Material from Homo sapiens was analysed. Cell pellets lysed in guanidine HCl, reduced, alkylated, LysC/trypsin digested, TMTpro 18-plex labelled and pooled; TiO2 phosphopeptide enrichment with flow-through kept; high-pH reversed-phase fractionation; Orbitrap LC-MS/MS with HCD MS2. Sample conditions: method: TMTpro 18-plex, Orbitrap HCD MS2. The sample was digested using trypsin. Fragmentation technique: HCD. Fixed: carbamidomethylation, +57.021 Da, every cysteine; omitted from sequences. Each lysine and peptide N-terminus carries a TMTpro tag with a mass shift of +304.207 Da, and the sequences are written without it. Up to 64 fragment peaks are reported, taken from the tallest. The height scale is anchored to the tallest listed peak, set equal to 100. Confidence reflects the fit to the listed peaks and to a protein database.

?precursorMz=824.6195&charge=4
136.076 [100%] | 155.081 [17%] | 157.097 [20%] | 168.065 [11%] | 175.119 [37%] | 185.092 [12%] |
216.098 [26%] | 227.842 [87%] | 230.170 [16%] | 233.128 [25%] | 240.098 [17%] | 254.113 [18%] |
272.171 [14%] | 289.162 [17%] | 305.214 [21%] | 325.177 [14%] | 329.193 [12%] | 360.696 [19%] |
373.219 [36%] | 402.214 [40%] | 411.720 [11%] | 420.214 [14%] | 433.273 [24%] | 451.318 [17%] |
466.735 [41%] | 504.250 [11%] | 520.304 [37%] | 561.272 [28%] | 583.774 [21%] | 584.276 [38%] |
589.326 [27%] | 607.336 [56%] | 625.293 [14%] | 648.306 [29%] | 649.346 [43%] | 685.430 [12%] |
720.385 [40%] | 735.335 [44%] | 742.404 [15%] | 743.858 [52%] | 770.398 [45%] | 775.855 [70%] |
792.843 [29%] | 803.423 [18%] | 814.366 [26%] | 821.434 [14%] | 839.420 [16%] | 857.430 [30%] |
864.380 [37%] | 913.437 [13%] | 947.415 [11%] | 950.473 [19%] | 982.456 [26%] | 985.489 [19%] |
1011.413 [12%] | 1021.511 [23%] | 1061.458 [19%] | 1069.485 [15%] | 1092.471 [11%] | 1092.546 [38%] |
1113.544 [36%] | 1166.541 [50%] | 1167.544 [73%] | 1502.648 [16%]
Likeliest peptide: QSSYSQQPYNNQGQQQNM[+15.9949]ESSGSQGGR, probability 99%
Modified residues: oxidation on M18
Precursor error: -0.8 ppm
Protein match: TATA-binding protein-associated factor 2N (TAF15, Q92804)
Protein positions: 75-101
Taxon: Homo sapiens
Measured neutral mass: 3294.449 Da
Annotated peaks:
136.076: immonium Y
175.119: y1
289.162: y3
305.214: tag ion
433.273: b1
504.250: y5
520.304: b2
561.272: y6
589.326: b3-H2O
607.336: b3
648.306: y7
735.335: y8
742.404: a4
770.398: b4
839.420: b5-H2O
857.430: b5
864.380: y9
947.415: y10-CH4SO
985.489: b6
1011.413: y10
1061.458: y11-CH4SO
1113.544: b7
1502.648: y15-CH4SO